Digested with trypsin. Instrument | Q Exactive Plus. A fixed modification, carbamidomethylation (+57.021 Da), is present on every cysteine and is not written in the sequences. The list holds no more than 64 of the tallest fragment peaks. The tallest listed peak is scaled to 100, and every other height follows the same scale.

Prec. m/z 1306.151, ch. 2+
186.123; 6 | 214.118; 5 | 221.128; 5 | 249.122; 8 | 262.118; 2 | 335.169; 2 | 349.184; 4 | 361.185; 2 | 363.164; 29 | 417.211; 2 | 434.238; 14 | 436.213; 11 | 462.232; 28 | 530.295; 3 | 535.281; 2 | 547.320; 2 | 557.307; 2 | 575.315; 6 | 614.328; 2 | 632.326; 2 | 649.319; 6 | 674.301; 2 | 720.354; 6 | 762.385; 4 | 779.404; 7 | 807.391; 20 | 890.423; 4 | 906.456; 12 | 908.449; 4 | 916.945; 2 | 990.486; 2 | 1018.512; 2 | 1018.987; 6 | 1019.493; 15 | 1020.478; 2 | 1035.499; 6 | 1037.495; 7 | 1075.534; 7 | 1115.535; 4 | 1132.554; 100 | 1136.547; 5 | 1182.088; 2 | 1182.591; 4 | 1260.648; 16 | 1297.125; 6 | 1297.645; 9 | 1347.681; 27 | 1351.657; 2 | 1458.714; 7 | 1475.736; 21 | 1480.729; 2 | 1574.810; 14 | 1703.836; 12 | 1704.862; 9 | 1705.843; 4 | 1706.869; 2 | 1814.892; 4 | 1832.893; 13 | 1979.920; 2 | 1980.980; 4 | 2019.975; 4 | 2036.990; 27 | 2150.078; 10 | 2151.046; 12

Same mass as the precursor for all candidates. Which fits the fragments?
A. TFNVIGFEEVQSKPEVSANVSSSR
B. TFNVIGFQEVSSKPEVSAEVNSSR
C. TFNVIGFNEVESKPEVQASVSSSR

Result: A, TFNVIGFEEVQSKPEVSANVSSSR. b and y ion matches: 32 for A, 16 for B and 16 for C.

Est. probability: 99%
Annotation: y3 (349.184), y4 (436.213), y5 (535.281), y6 (649.319), y7 (720.354), y8 (807.391), y9 (906.456), y10 (1035.499), y11 (1132.554), y12 (1260.648), y13 (1347.681), y14 (1475.736), y15 (1574.810), y16 (1703.836), y17 (1832.893), y17++ (916.945), y18++ (990.486), y19 (2036.990), y19++ (1018.987), y20 (2150.078), y20++ (1075.534), y22++ (1182.088), b2 (249.122), b3 (363.164), b4 (462.232), b5 (575.315), b7 (779.404), b8 (908.449), b9 (1037.495), b10 (1136.547), b12 (1351.657), b15 (1705.843), y11-NH3 (1115.535), y14-NH3 (1458.714), y17-H2O (1814.892), y19-NH3 (2019.975), b5-H2O (557.307), b6-H2O (614.328), b7-NH3 (762.385), b8-H2O (890.423), b9-H2O (1019.493), b9-NH3 (1020.478), a2 (221.128), a3 (335.169), a4 (434.238), a5 (547.320), prec-H2O++ (1297.125), prec-NH3++ (1297.645), int. NV-CO (186.123), int. NV (214.118), int. FN (262.118), int. FNV (361.185), y22++ M+1 (1182.591)